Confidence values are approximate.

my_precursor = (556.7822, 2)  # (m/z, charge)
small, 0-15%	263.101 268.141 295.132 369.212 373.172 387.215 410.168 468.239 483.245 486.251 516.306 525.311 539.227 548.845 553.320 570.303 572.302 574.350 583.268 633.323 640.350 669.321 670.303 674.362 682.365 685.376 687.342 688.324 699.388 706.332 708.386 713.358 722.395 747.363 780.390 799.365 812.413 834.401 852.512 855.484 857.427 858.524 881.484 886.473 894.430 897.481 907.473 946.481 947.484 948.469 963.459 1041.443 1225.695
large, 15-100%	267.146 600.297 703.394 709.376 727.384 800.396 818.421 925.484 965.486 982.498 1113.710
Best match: FFDEKLNSL, probability 0.99
PTMs: none; Molecular formula: C52H77N11O16; Monoisotopic mass: 1111.5550 Da; Error: -4.6 ppm; Intensity explained: 34%; Observed mass: 1111.550 Da
Ion assignments:
574.350 → y5
703.394 → y6
818.421 → y7
965.486 → y8
483.245 → y8++
410.168 → b3
780.390 → b6
894.430 → b7
685.376 → y6-H2O
947.484 → y8-H2O
948.469 → y8-NH3
963.459 → b8-H2O
267.146 → a2
373.172 → int(DEK)
486.251 → int(DEKL)

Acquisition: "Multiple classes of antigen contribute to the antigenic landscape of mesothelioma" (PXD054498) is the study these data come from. This one is from Homo sapiens. Experimental condition: material: pleural effusion cells; clinical group: epithelioid malignant pleural mesothelioma; extract: HLA class I peptides (W6/32 immunoprecipitation). Enzyme field: none; sample not digested. The peptides were measured on Bruker Daltonics timsTOF series.